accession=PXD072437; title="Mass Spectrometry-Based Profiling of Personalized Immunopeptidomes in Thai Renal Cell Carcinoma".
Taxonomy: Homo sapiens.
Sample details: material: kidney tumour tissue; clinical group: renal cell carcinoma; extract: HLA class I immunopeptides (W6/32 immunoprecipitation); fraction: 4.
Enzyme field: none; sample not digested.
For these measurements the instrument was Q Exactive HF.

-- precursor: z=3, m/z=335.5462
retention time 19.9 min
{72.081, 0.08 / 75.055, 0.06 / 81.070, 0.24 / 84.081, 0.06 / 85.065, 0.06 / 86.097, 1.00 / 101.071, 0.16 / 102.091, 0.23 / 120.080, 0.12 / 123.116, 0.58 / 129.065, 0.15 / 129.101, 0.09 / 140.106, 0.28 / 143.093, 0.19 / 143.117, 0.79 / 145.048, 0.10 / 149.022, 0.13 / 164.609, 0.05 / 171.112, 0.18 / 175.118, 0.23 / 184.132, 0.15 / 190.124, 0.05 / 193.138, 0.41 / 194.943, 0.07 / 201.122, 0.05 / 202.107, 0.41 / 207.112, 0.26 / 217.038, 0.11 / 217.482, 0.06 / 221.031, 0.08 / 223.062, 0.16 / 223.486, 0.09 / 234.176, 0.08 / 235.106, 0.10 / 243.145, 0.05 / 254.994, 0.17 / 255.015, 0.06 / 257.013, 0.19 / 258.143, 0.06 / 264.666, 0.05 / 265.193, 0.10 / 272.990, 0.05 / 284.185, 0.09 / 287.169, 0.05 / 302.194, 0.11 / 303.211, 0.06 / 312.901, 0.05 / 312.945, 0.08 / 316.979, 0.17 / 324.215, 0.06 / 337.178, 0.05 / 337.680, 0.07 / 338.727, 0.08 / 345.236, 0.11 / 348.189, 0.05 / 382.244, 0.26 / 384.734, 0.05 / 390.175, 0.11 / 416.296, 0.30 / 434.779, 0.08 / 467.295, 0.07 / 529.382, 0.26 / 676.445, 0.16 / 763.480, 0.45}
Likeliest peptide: AGISFIIKR, 99%
Calculated mass: 1003.6179 Da
Precursor error: -1.1 ppm
Bonds covered: 8 of 8
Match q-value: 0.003
Source protein: General transcription factor II-I (GTF2I, P78347)
Position in protein: 178-186
Marked peaks:
84.081: imm. K-NH3
86.097: imm. L/I
101.071: a2
120.080: imm. F
129.065: b2
175.118: y1
258.143: int GIS
265.193: y4++
303.211: y2
338.727: y5++
348.189: int ISF
382.244: y6++
416.296: y3
467.295: y8++
529.382: y4
676.445: y5
763.480: y6